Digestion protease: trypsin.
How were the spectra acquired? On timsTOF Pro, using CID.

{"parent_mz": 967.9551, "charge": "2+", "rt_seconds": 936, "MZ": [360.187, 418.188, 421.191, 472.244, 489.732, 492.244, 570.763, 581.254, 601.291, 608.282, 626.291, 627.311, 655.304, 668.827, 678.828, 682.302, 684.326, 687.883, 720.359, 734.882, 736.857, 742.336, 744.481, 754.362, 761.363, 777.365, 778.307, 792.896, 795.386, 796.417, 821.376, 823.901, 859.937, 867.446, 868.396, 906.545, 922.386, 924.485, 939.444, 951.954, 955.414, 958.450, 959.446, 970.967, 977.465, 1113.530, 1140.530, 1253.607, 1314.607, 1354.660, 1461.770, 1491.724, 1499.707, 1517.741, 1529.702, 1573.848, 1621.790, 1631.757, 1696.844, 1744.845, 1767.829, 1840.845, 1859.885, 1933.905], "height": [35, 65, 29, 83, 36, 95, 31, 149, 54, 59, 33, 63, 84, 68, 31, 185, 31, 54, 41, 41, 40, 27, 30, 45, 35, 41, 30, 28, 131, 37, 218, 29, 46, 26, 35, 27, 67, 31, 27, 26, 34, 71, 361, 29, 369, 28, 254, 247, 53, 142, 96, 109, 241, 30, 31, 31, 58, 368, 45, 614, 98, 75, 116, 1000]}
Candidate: RTVDEGYGVYLTYNLDG (99%)
PTMs: none | Theoretical neutral mass: 1933.9058 Da | Precursor mass error: -5.2 ppm | Bonds covered: 11 of 16 | Precursor neutral mass: 1933.896 Da | Peptide ends: one end was not made by the enzyme | Residues whose order the peaks leave open: R1-D4, G6-Y7, G8-V9
Peak annotations: y4 at 418.188, b4 at 472.244, LTYN internal at 492.244, b10²⁺ at 570.763, y5 at 581.254, b5 at 601.291, b11²⁺ at 627.311, b12-H2O²⁺ at 668.827, y6 at 682.302, y7 at 795.386, b7 at 821.376, y8 at 958.450, precursor-NH3²⁺ at 959.446, b9 at 977.465, b10 at 1140.530, b11 at 1253.607, b12 at 1354.660, b13-H2O at 1499.707, b14 at 1631.757, b15 at 1744.845, b16 at 1859.885